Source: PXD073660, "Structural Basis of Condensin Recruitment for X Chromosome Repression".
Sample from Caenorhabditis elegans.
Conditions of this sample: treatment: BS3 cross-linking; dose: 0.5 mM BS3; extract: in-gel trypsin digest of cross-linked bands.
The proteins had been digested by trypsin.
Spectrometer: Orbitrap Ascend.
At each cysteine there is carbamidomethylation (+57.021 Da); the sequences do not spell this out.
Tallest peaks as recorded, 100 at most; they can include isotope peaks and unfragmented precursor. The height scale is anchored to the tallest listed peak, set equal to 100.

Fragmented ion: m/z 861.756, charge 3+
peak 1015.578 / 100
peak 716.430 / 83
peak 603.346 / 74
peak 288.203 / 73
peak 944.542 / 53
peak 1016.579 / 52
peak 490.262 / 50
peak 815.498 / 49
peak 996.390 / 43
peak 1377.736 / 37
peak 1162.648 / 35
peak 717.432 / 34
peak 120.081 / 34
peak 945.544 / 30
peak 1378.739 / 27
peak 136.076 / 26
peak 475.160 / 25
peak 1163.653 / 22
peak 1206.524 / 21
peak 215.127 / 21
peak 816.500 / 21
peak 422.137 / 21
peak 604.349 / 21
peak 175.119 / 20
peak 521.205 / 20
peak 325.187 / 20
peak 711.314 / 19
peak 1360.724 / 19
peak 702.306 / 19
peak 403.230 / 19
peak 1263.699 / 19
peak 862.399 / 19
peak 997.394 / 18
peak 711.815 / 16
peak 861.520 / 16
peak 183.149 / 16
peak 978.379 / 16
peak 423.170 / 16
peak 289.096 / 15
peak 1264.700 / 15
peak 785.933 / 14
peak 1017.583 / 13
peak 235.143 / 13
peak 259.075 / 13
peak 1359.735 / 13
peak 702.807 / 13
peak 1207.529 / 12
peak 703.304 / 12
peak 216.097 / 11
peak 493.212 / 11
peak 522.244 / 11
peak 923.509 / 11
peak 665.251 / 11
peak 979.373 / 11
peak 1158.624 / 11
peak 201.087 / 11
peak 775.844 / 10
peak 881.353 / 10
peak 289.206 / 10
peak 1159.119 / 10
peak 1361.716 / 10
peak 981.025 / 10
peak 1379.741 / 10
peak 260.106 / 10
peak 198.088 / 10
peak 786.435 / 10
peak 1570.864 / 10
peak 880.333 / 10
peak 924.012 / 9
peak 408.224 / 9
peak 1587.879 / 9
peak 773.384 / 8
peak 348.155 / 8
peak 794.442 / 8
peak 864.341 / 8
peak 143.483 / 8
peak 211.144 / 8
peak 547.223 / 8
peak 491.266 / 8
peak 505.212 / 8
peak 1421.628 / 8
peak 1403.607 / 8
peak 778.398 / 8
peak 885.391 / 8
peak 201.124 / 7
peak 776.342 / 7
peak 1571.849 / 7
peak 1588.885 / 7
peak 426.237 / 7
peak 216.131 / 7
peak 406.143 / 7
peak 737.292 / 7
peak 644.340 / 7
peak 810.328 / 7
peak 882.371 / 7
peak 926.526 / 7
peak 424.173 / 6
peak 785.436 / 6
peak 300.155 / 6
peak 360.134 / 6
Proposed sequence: QMYVCQADPINTFAEVLISDLR (99%)
Elemental formula: C113H179N29O36S2 | Monoisotopic mass: 2582.2509 Da | Bond coverage: 16 of 21 | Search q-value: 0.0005 | Taxon: Caenorhabditis elegans | Neutral mass: 2582.246 Da
Marked peaks: 1015.58 [y9] | 716.43 [y6] | 603.35 [y5] | 288.20 [y2] | 944.54 [y8] | 1016.58 [y9 iso1] | 490.26 [y4] | 815.50 [y7] | 996.39 [b8] | 1377.74 [y12] | 1162.65 [y10] | 717.43 [y6 iso1] | 120.08 [Imm-F] | 945.54 [y8 iso1] | 1378.74 [y12 iso1] | 136.08 [Imm-Y] | 475.16 [int(CQAD)] | 1163.65 [y10 iso1] | 1206.52 [b10] | 816.50 [y7 iso1] | 604.35 [y5 iso1] | 175.12 [y1] | 325.19 [int(PIN)] | 403.23 [y3] | 1263.70 [y11] | 997.39 [b8 iso1] | 183.15 [int(PI-CO)] | 978.38 [b8-H2O] | 423.17 [b3] | 289.10 [int(CQ)] | 1264.70 [y11 iso1] | 785.93 [y14-NH3^2] | 1017.58 [y9 iso2] | 1359.74 [y12-H2O] | 1207.53 [b10 iso1] | 216.10 [int(NT)] | 201.09 [int(AE)] | 289.21 [y2 iso1] | 1379.74 [y12 iso2] | 260.11 [b2] | 198.09 [int(NT-H2O)] | 786.44 [y14-NH3^2 iso1] | 1587.88 [y14] | 348.16 [int(FAE)] | 794.44 [y14^2] | 864.34 [b7-NH3] | 211.14 [int(PI)] | 491.27 [y4 iso1] | 505.21 [b4-NH3] | 1421.63 [b12] | 1403.61 [b12-H2O] | 201.12 [int(IS)] | 1588.89 [y14 iso1] | 426.24 [int(PINT)] | 406.14 [b3-NH3] | 644.34 [int(PINTFA)] | 810.33 [b6] | 926.53 [y8-H2O] | 424.17 [b3 iso1] | 785.44 [y14-H2O^2] | 300.16 [int(AEV)] | 360.13 [int(CQA)]